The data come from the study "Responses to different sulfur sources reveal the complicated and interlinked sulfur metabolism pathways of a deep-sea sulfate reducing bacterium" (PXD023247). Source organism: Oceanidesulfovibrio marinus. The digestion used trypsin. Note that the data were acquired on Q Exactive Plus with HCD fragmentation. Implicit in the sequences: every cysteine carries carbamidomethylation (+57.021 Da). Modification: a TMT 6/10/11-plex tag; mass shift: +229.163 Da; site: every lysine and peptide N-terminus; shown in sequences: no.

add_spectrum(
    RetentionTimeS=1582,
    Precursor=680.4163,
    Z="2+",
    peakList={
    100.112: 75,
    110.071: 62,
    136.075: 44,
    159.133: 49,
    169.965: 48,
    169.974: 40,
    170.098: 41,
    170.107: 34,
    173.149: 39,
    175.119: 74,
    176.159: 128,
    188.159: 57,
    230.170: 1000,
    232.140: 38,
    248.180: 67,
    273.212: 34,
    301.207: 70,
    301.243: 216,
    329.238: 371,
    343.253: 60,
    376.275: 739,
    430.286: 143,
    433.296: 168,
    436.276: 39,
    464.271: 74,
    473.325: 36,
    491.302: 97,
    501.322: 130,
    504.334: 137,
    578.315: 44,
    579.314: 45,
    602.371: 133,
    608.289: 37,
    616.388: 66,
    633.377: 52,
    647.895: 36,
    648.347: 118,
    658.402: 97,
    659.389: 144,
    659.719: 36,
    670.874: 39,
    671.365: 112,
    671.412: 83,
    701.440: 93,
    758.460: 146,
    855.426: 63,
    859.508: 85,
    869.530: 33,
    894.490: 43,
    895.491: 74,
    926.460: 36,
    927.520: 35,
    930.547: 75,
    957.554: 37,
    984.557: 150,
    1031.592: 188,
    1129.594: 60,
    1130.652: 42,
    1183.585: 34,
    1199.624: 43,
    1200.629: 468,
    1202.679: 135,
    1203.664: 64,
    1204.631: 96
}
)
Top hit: VTATGPIDK
Reliability: 0.99
Formula: C55[13C]8H108N12[15N]2O18
Calculated mass: 1358.8175 Da
Precursor mass error: +0.4 ppm
Backbone bonds with an ion: 7 of 8
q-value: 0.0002
Fragment assignments: 230.170 (whole tag); 301.243 (a1); 329.238 (b1); 376.275 (y1); 430.286 (b2); 473.325 (a3); 491.302 (y2); 501.322 (b3); 602.371 (b4); 659.389 (b5); 671.412 (prec-H2O 2+); 701.440 (y4); 758.460 (y5); 859.508 (y6); 869.530 (b7); 930.547 (y7); 984.557 (b8); 1031.592 (y8)